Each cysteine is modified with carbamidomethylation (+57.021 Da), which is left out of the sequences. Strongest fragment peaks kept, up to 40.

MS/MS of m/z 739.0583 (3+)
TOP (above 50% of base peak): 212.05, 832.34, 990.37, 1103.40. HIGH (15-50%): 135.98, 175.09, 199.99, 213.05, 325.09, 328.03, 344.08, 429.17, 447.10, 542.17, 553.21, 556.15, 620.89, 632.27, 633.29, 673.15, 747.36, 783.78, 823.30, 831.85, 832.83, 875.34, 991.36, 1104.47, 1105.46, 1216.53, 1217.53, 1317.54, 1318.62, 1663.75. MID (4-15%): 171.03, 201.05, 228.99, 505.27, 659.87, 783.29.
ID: IDPNLPTFTIIDQDKETVR
Estimated confidence: very high, 99%
Formula: C98H159N25O33; Share of listed intensity explained: 45%; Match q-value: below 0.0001; From protein: Ppx/GppA phosphatase (Tery_0231, Q119V5); Location: 38-56
Fragment annotation:
mz,ion
175.09,y1
632.27,y5
747.36,y6
875.34,y7
990.37,y8
1103.40,y9
1216.53,y10
1317.54,y11
832.34,y14(2+)
228.99,b2
553.21,b5
783.29,y13(2+) or b14-H2O(2+)
823.30,y14-NH3(2+) or y14-H2O(2+)
991.36,y8 13C
1104.47,y9 13C
1217.53,y10 13C

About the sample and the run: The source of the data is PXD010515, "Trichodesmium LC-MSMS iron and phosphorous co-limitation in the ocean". Species of origin: Trichodesmium erythraeum IMS101. Conditions of this sample: strain: IMS101. Proteolytic enzyme: trypsin. Acquired on Orbitrap Fusion. Fragment m/z values are accurate only to about 0.5.